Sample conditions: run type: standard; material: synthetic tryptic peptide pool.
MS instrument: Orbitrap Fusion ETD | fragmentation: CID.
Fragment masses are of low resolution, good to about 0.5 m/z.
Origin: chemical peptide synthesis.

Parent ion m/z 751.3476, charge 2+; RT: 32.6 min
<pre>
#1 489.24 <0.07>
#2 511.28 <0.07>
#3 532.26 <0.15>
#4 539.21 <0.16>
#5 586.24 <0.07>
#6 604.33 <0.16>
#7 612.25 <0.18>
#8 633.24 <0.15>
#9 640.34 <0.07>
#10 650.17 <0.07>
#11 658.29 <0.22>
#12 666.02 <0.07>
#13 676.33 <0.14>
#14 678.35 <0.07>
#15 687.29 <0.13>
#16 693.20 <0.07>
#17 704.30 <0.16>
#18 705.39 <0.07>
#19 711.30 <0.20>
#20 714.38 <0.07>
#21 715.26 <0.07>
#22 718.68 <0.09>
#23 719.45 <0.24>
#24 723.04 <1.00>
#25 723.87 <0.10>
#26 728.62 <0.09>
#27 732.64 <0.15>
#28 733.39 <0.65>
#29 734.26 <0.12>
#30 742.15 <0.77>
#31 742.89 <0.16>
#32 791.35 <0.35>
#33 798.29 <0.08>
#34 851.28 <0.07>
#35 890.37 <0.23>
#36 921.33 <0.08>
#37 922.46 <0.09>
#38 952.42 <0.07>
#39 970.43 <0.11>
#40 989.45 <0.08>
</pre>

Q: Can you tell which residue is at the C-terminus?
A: Arginine (R)

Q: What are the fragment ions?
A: y4 = 532.26 | y5 +T = 633.24 | y6 +A = 704.30 | y7 +S = 791.35 | y8 +V = 890.37 | y9 +V = 989.45 | b5 = 612.25 | b6 +V = 711.30 | b7 +S = 798.29 | b9 +AT = 970.43 | y6-NH3 = 687.29 | b6-H2O = 693.20 | b8-H2O = 851.28 | b9-H2O = 952.42 | parent-H2O++ = 742.15 | y6 isotope = 705.39

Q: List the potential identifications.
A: DSYFVVSATNENR, 0.99

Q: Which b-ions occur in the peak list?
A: b5, b6, b7 and b9.

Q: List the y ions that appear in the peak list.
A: y4, y5, y6, y7, y8 and y9.

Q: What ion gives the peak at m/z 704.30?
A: m/z 704.30 is labelled y6, which refers to the last 6 residues (ATNENR), charge 1+.